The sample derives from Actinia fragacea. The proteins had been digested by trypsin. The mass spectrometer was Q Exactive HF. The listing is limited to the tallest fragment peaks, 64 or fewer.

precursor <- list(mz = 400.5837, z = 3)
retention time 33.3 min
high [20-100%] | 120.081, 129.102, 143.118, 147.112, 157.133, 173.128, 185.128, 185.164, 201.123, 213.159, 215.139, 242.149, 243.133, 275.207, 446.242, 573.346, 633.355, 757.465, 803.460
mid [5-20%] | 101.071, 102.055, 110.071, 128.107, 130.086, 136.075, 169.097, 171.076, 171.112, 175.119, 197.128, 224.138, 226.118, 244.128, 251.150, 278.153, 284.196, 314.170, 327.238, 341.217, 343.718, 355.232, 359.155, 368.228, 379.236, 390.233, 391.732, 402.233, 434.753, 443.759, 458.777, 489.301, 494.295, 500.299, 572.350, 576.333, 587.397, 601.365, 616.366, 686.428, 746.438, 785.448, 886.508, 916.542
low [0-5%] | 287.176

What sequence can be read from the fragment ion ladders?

Neutral precursor mass: 1198.729 Da, from m/z 400.5837 at charge 3+.

y ladder, read from the C-terminal end, beginning with water plus a proton (19.018):
y1 147.112: +128.094 = K
y2 275.207: +128.095 = K
y3 390.233: +115.026 = D
y4 489.301: +99.068 = V
y5 576.333: +87.032 = S
y6 633.355: +57.022 = G
y7 746.438: +113.083 = L/I
y8 803.460: +57.022 = G
y9 916.542: +113.082 = L/I
From the final y ion to the full peptide (MH+): 283.19 = residues left unassigned

b ions, from the N-terminus, starting at a proton (1.007):
b2 213.159: +212.152 = a gap that may be L/I + V (this step gives no order)
b3 284.196: +71.037 = A

These steps get as far as <gap 212.152>ALGLGSVDKK, leaving the gaps open. L is written for L/I.

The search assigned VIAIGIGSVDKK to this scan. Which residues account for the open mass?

212.152: VI, 212.152 by calculation
Its calculated mass is 1198.729 Da, and the precursor gives 1198.729.

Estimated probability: 0.99
Peak labels: y1-H2O at 129.102, y1-NH3 at 130.086, y1 at 147.112, a2 at 185.164, b2 at 213.159, GSV-H2O internal at 226.118, AIG internal at 242.149, GSV internal at 244.128, y2 at 275.207, b3 at 284.196, IGIG internal at 341.217, IAIG internal at 355.232, GSVD internal at 359.155, y3 at 390.233, y8++ at 402.233, y9++ at 458.777, y4 at 489.301, y10++ at 494.295, y5 at 576.333, y6 at 633.355, y7 at 746.438, y8-H2O at 785.448, y8 at 803.460, y9 at 916.542